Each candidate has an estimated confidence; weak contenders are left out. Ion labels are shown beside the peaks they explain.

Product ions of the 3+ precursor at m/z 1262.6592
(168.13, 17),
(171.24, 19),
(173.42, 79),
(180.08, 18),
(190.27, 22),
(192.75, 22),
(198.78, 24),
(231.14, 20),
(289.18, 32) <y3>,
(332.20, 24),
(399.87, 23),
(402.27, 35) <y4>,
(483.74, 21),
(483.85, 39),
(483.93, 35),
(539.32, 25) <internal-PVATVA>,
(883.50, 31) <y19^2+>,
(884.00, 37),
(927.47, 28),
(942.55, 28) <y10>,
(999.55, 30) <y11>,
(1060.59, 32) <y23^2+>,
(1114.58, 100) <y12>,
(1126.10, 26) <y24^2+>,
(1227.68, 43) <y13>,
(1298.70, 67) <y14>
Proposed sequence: TSDLGGVDSLYSIVQMPSGIPVATVAIN(+0.98)GGQNAGILAAK (0.90)
Elemental formula: C165H273N43O56S
Error: +0.0 ppm
Backbone bonds with an ion: 10 of 38
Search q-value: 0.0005
Source protein: N5-carboxyaminoimidazole ribonucleotide mutase (purE, C0D494)
Position in protein: 89-127
Neutral mass: 3784.956 Da
Order taken from the database: T1-Q15, P17-I20, P21-V25, G30-I35, A37-K39

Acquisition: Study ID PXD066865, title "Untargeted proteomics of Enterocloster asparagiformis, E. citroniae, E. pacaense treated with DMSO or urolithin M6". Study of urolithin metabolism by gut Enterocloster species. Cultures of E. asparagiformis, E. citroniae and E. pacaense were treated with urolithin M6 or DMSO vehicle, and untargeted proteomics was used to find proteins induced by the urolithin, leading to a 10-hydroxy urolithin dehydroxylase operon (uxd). Proteins were cut into peptides with trypsin. Spectra were acquired on Orbitrap Fusion.